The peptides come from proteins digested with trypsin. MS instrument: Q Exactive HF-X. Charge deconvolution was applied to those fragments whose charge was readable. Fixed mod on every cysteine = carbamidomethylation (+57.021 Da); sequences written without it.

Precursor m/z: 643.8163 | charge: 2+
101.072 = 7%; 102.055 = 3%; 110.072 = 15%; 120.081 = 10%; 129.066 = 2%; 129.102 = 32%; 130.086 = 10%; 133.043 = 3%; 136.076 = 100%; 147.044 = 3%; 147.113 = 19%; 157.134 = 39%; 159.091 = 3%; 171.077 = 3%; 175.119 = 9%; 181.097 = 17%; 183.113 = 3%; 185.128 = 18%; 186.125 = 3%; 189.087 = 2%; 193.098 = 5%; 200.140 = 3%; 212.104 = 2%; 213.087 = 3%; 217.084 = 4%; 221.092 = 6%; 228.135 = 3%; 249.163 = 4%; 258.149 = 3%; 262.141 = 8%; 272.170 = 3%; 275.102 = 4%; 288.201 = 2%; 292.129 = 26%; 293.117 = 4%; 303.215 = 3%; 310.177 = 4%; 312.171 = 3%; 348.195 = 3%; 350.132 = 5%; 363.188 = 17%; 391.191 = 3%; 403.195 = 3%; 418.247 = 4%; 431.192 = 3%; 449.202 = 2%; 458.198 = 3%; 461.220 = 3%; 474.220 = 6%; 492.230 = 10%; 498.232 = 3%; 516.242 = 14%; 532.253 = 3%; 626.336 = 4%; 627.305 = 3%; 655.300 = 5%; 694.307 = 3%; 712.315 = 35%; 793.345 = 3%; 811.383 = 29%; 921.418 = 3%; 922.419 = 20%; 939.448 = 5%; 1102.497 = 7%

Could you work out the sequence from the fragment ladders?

From precursor m/z 643.8163 and charge 2+, the neutral mass comes to 1285.618 Da.

y-ion series, C-terminus onward, starting at 19.018 (water plus a proton):
y1 147.113: +128.095 = K
y2 262.141: +115.028 = D
y3 363.188: +101.047 = T
y4 492.230: +129.042 = E
y5 655.300: +163.070 = Y
y6 712.315: +57.015 = G
y7 811.383: +99.068 = V
y8 939.448: +128.065 = Q
y9 1102.497: +163.049 = Y
Taking the last y ion from MH+ leaves 184.13 = possibly A + L/I (order not shown)

b series (read from the N-terminus; start 1.007, a proton):
b2 185.128: +184.121 = possibly A + L/I (order not shown)
b3 348.195: +163.067 = Y

Sequence with mass gaps: <184.121>YQVGYETDK.

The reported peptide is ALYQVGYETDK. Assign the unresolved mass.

184.121 Da is AL, whose residues add up to 184.121.
The whole peptide comes to 1285.619 Da, against 1285.618 measured.

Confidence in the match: confident, 99%
Matched peaks: 101.072 -> imm. Q, 102.055 -> imm. E, 129.102 -> y1-H2O, 130.086 -> y1-NH3, 136.076 -> imm. Y, 147.113 -> y1, 157.134 -> a2, 185.128 -> b2, 189.087 -> int(TD-CO), 193.098 -> int(GY-CO), 200.140 -> int(QV-CO), 217.084 -> int(TD), 221.092 -> int(GY), 228.135 -> int(QV), 262.141 -> y2, 292.129 -> int(YQ), 348.195 -> b3, 363.188 -> y3, 449.202 -> int(VGYE), 461.220 -> y8-H2O²⁺, 474.220 -> y4-H2O, 492.230 -> y4, 655.300 -> y5, 694.307 -> y6-H2O, 712.315 -> y6, 811.383 -> y7, 922.419 -> y8-NH3, 939.448 -> y8, 1102.497 -> y9